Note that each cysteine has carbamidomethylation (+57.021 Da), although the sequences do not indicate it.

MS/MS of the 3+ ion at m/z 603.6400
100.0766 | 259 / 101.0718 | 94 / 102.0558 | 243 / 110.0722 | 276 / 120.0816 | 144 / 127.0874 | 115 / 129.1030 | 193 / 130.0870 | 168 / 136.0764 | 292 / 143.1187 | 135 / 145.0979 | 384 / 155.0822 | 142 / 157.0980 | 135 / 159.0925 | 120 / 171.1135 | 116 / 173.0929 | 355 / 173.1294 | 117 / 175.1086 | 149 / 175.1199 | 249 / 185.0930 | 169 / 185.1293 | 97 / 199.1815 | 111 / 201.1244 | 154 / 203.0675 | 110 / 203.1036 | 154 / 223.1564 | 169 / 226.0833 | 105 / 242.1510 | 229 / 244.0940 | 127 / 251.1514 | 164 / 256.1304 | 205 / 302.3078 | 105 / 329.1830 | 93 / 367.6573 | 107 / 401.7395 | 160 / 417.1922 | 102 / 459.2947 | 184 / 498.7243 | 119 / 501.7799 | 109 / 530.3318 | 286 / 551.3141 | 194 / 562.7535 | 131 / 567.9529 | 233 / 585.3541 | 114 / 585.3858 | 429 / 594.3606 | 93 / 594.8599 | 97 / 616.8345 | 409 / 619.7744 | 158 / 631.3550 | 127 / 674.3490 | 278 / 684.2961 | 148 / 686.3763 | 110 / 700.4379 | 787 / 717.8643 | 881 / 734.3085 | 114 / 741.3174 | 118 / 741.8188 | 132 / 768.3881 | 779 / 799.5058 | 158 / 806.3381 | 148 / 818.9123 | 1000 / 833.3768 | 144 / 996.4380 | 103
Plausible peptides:
#1 ATTTSDMVAEVGPAFRR (99%)
Modifications: none | Monoisotopic mass: 1807.8887 Da | Precursor error: +5.2 ppm | Explained intensity: 41% | Bond coverage: 9 of 16 | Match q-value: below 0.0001 | Species: Bos taurus
Peaks accounted for: Imm-E at 102.06; Imm-F at 120.08; a2 at 145.10; b2-H2O at 155.08; b2 at 173.09; y1 at 175.12; b3-H2O at 256.13; y7++ at 401.74; y9++ at 501.78; y10++ at 551.31; y11++ at 616.83; y12++ at 674.35; y6-NH3 at 686.38; y13++ at 717.86; y14++ at 768.39; y15++ at 818.91

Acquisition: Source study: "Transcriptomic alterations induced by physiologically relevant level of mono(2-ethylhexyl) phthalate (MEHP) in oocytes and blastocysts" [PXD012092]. This sample is of Bos taurus origin. Pooled oocytes lysed in 8 M urea, reduced, alkylated, trypsin digested, desalted on Oasis HLB; nanoAcquity UPLC with a T3 HSS C18 column and a 155 min gradient; Q Exactive HF, DDA Top20. Conditions of this sample: material: in vitro matured oocytes (pool of 200). Protease: trypsin.